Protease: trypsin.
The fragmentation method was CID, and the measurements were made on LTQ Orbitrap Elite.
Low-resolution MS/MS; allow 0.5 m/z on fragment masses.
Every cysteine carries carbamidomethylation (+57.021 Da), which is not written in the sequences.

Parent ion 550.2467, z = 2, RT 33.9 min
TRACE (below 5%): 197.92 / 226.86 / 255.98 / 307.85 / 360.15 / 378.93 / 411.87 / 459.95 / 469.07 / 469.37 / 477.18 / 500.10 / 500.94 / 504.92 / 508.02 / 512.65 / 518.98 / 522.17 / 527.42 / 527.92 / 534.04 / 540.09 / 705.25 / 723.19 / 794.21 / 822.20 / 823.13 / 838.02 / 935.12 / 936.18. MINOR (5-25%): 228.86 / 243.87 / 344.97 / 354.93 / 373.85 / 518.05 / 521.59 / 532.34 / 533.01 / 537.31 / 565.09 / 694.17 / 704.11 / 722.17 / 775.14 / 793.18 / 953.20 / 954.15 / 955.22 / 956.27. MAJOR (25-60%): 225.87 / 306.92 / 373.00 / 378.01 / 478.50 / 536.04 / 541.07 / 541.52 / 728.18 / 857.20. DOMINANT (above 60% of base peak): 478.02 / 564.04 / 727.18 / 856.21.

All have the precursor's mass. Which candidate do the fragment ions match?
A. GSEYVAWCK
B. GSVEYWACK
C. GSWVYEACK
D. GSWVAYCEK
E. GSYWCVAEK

The answer is GSVEYWACK, option B. Series b and y, matched ions: 8 for A, 14 for B, 8 for C, 5 for D and 5 for E.

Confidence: 99%
Assignments: 306.92 y2 | 378.01 y3 | 564.04 y4 | 727.18 y5 | 856.21 y6 | 955.22 y7 | 478.02 y7++ | 521.59 y8++ | 243.87 b3 | 373.00 b4 | 536.04 b5 | 722.17 b6 | 793.18 b7 | 953.20 b8 | 225.87 b3-H2O | 354.93 b4-H2O | 518.05 b5-H2O | 704.11 b6-H2O | 775.14 b7-H2O | 935.12 b8-H2O | 344.97 a4 | 694.17 a6 | 541.07 precursor-H2O++ | 373.85 b4 isotope | 378.93 y3 isotope | 518.98 b5-H2O isotope | 565.09 y4 isotope | 705.25 b6-H2O isotope | 723.19 b6 isotope | 728.18 y5 isotope | 794.21 b7 isotope | 857.20 y6 isotope | 936.18 b8-H2O isotope | 954.15 b8 isotope | 956.27 y7 isotope